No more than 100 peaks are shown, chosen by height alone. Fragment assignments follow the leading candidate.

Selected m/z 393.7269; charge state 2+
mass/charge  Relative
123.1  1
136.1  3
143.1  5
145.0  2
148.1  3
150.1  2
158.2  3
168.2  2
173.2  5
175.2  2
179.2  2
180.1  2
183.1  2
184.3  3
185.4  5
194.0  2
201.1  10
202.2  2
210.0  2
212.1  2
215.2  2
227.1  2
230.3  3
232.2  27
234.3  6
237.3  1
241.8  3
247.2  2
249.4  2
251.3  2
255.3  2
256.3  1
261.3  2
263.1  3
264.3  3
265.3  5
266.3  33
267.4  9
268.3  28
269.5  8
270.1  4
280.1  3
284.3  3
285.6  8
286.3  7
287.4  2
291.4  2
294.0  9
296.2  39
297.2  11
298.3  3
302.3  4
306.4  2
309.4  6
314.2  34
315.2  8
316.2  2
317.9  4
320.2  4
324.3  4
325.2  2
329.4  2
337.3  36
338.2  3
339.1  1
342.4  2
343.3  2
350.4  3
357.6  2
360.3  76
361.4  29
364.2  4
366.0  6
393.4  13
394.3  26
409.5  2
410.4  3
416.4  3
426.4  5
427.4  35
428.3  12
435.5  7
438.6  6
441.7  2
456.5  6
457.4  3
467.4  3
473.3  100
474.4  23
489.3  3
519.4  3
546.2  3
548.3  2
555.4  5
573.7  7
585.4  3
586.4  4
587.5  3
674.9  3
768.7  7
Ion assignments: [(175.2, "y1"), (232.2, "y2"), (360.3, "y3"), (473.3, "y4"), (586.4, "y5"), (294.0, "y5++"), (337.3, "y6++"), (201.1, "b2"), (314.2, "b3"), (427.4, "b4"), (555.4, "b5"), (158.2, "y1-NH3"), (215.2, "y2-NH3"), (343.3, "y3-NH3"), (183.1, "b2-H2O"), (296.2, "b3-H2O"), (173.2, "a2"), (428.3, "b4 13C"), (474.4, "y4 13C")]
Sequence: [+42.0106]-ASLLQGR - very strong, 99%
Formula: C33H59N11O11 | Precursor error: -0.4 ppm | Intensity explained: 52% | Cleavages seen: 6 of 6

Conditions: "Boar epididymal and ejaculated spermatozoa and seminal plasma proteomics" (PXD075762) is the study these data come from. Derived from Sus scrofa domesticus. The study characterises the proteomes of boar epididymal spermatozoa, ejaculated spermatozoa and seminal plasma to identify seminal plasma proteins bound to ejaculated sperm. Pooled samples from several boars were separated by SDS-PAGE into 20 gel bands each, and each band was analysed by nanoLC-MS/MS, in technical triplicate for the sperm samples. Conditions of this sample: strain: Pietrain; material: epididymal spermatozoa; health: mature fertile; fraction: gel band 19; extract: SDS extraction, SDS-PAGE in-gel tryptic digest. The digest was prepared with trypsin. Run on LTQ Orbitrap Velos, fragmented with CID. MS2 resolution: low (0.5 m/z tolerance).